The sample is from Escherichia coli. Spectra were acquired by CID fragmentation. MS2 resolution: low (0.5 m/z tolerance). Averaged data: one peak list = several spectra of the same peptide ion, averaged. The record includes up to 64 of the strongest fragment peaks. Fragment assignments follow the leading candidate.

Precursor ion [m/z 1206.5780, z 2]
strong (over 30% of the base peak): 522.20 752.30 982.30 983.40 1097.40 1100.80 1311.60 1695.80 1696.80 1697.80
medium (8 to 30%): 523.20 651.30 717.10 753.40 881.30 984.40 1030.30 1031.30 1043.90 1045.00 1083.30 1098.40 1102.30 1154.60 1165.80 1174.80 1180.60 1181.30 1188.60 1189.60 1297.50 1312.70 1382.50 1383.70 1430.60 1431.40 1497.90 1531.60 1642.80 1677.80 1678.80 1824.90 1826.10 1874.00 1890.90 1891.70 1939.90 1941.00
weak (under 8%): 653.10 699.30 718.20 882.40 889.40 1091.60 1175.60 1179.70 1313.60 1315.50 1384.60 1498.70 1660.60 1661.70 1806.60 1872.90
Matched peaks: 522.20 -> y4; 523.20 -> y4 iso1; 651.30 -> y5; 699.30 -> b6-H2O; 717.10 -> b6; 718.20 -> b6 iso1; 752.30 -> y6; 753.40 -> y6 iso1; 881.30 -> y7; 882.40 -> y7 iso1; 982.30 -> y8; 983.40 -> y8 iso1; 1030.30 -> b9; 1031.30 -> b9 iso1; 1043.90 -> y18(2+); 1083.30 -> b10-H2O; 1091.60 -> y19-H2O(2+); 1097.40 -> y9; 1098.40 -> y9 iso1; 1100.80 -> y19(2+); 1297.50 -> b12-H2O; 1311.60 -> y11; 1312.70 -> y11 iso1; 1315.50 -> b12; 1382.50 -> y12; 1383.70 -> y12 iso1; 1430.60 -> b13; 1431.40 -> b13 iso1; 1531.60 -> b14; 1642.80 -> b15-H2O; 1660.60 -> b15; 1661.70 -> b15 iso1; 1677.80 -> y15-H2O; 1678.80 -> y15-H2O iso1; 1695.80 -> y15; 1696.80 -> y15 iso1; 1806.60 -> y16-H2O; 1824.90 -> y16; 1826.10 -> y16 iso1; 1872.90 -> b17-H2O; 1874.00 -> b17-H2O iso1; 1890.90 -> b17; 1939.90 -> y17; 1941.00 -> y17 iso1
Match: VIIM[+15.9949]DEPTDALTDTETESLFR - very high, 99%
Modifications: oxidation on M4
Monoisotopic mass: 2411.1414 Da
Explained intensity: 80%